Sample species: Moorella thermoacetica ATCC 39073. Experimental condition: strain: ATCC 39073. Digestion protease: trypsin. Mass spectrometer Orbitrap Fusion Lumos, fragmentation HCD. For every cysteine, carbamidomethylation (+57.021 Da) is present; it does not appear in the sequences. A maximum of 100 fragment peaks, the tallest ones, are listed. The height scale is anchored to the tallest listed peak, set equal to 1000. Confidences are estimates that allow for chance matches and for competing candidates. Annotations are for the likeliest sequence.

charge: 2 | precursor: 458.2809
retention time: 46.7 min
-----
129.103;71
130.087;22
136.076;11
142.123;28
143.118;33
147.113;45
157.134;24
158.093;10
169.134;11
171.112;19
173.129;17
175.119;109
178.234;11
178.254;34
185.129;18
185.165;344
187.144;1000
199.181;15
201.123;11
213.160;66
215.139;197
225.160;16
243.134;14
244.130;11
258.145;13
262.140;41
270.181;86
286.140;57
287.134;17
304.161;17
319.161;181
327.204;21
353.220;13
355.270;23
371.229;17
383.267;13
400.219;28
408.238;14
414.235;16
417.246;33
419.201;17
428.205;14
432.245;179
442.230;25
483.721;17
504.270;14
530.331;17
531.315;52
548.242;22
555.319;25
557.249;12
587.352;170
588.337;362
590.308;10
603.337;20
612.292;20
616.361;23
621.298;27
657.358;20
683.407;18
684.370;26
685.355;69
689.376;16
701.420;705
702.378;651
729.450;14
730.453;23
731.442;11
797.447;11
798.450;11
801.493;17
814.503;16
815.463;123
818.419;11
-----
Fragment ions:
187.14: a2
701.42: y7
588.34: y6
185.17: int(VI-CO)
215.14: b2
319.16: y3
432.25: y4
270.18: int(IGV)
129.10: y1-H2O
213.16: int(VI)
286.14: int(IGD)
531.32: y5
147.11: y1
262.14: y2
143.12: int(IG-CO)
130.09: y1-NH3
327.20: int(GVIG)
171.11: int(IG)
683.41: y7-H2O
814.50: y8
414.24: y4-H2O
383.27: int(IIGV)
244.13: y2-H2O
Top candidate: TIIGVIGDK [99%]
Molecular formula: C41H74N10O13
Mass error: +3.9 ppm
Share of listed intensity explained: 65%
Backbone bonds with an ion: 8 of 8
Stretches of unproven order: none